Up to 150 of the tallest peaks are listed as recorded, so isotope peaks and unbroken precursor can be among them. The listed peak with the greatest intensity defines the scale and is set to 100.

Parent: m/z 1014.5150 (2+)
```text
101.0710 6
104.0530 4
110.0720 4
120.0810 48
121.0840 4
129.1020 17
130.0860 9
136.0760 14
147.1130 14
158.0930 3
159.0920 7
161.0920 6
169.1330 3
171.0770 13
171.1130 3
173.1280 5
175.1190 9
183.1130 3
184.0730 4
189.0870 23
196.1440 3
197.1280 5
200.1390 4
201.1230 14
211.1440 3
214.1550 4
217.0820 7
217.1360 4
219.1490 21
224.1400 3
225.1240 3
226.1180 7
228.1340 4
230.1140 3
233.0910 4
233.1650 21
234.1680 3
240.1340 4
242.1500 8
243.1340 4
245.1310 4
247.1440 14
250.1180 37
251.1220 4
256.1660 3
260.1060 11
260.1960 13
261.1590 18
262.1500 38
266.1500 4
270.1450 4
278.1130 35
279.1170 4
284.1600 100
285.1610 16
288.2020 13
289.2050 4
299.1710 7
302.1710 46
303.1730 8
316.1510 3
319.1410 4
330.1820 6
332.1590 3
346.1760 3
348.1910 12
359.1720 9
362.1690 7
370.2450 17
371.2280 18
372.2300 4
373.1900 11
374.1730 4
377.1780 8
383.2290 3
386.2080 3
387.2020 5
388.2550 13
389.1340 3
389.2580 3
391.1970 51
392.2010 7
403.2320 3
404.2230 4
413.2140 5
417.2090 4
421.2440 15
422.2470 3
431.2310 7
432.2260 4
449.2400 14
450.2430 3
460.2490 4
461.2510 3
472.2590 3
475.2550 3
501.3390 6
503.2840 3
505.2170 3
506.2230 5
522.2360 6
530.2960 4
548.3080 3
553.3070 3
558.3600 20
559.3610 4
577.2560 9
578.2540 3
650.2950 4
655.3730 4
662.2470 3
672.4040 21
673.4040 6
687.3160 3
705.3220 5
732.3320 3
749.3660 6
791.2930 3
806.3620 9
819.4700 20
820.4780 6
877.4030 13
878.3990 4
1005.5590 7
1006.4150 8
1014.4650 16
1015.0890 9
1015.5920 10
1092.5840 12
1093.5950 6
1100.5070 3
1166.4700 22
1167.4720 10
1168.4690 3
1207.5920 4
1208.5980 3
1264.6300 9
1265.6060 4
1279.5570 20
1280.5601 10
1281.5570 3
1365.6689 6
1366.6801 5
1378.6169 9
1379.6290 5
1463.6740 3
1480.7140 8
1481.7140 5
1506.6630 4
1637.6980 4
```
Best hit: TSLFVDTGDSWFNGIQLK
Reliability: 90%
PTMs: none; Calculated mass: 2027.0000 Da; Precursor mass error: +7.6 ppm; Backbone bonds with an ion: 15 of 17; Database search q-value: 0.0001; Source protein: Pyruvate decarboxylase (cfp, P33287); Position in protein: 386-403; Neutral mass: 2027.015 Da; Order not fixed by the main ion series: T1-S2, G8-D9
Ion assignments:
mz,ion
101.07,Q immonium
120.08,F immonium
121.08,F immonium isotope
129.10,y1-H2O
130.09,y1-NH3
147.11,y1
159.09,W immonium
161.09,a2
171.08,b2-H2O
171.11,int GI
173.13,int SL-CO
183.11,int SL-H2O
189.09,b2
201.12,int SL
214.16,int IQ-CO
217.08,int DT
219.15,int FV-CO
233.17,int LF-CO
234.17,int LF-CO isotope
242.15,int IQ
247.14,int FV
260.20,y2
261.16,int LF
284.16,b3-H2O
285.16,b3-H2O isotope
299.17,int GIQ
302.17,b3
303.17,b3 isotope
316.15,int VDT
319.14,int FNG
330.18,int SLF-H2O
348.19,int SLF
362.17,int FVD
370.25,y3-H2O
371.23,y3-NH3
372.23,y3-NH3 isotope
388.26,y3
389.26,y3 isotope
413.21,int NGIQ
421.24,a4
422.25,a4 isotope
431.23,b4-H2O
432.23,int FNGI
449.24,b4
450.24,b4 isotope
475.26,int LFVD
501.34,y4
505.22,int WFNG
530.30,b5-H2O
548.31,b5
558.36,y5
559.36,y5 isotope
655.37,y6-NH3
672.40,y6
673.40,y6 isotope
819.47,y7
820.48,y7 isotope
1005.56,y8
1092.58,y9
1093.60,y9 isotope
1264.63,y11
1365.67,y12
1366.68,y12 isotope
1463.67,y13-NH3
1480.71,y13
1481.71,y13 isotope

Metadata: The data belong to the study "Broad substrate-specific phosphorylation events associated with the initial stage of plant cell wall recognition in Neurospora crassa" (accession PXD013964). The origin of the sample is Neurospora crassa. The protein sample was treated with trypsin for digestion. For these measurements the instrument was Q Exactive.